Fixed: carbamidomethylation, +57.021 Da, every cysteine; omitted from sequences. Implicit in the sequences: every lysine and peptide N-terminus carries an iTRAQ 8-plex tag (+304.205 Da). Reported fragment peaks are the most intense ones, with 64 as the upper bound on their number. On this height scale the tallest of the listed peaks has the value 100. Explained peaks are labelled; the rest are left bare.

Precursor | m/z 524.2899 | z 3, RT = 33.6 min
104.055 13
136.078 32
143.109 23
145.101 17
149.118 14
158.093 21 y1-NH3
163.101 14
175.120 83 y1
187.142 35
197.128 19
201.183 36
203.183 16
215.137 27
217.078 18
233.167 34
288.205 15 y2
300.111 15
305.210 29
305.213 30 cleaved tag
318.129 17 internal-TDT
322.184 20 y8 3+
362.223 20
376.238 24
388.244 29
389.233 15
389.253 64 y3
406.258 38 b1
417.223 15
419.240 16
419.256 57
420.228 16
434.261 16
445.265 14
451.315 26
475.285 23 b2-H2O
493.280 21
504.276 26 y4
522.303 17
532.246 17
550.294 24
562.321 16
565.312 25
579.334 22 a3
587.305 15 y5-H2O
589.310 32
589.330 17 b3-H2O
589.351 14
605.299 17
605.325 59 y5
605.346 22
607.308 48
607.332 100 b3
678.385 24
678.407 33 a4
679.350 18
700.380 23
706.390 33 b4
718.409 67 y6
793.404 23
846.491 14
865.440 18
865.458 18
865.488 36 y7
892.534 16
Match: TSNVFLTDTIR
ID confidence: 0.99
Modifications: only the fixed ones
Chemical formula: C62[13C]7H115N18[15N]O22
Intensity explained: 42%

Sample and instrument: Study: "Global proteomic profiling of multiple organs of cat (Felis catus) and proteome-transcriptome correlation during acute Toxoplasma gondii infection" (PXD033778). The sample derives from Felis catus. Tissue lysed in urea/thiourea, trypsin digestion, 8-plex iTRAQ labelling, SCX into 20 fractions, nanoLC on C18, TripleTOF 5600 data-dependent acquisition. The sample: time: 7 days post-infection. Enzymatic digestion was performed using trypsin. Measurements were performed with TripleTOF 5600 as the instrument.